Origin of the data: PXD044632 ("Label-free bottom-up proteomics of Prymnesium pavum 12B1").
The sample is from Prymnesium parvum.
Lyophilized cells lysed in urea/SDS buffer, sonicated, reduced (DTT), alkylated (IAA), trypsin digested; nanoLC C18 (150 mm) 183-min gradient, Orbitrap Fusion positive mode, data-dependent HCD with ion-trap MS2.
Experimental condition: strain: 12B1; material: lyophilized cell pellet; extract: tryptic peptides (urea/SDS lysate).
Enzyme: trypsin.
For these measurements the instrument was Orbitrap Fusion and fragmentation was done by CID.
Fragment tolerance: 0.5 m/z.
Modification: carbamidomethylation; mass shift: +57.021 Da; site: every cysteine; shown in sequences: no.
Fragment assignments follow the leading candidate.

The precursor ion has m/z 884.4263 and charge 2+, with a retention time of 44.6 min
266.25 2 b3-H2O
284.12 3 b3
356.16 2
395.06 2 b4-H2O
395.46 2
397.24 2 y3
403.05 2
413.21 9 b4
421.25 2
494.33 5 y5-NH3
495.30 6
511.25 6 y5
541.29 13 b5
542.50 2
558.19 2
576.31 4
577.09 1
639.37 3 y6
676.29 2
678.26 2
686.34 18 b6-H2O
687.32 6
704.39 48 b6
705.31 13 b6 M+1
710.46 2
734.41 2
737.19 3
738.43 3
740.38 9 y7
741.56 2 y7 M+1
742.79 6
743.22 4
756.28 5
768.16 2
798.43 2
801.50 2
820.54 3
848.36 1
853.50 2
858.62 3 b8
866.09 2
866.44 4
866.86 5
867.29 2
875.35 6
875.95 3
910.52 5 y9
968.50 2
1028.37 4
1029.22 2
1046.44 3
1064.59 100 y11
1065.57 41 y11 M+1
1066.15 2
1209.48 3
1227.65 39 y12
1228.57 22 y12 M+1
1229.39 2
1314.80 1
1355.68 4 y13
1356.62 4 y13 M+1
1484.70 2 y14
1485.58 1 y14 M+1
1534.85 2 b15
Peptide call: GPEEKYPGGITQGGYSK
Confidence: confident
Modifications: none | Chemical formula: C78H118N20O27 | Intensity explained: 77% | Bonds covered: 10 of 16 | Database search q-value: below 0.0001 | Source protein: Enoyl reductase (ER) domain-containing protein (AB1Y20_020016, A0AB34JWU6) | Protein positions: 122-138 | Species: Prymnesium parvum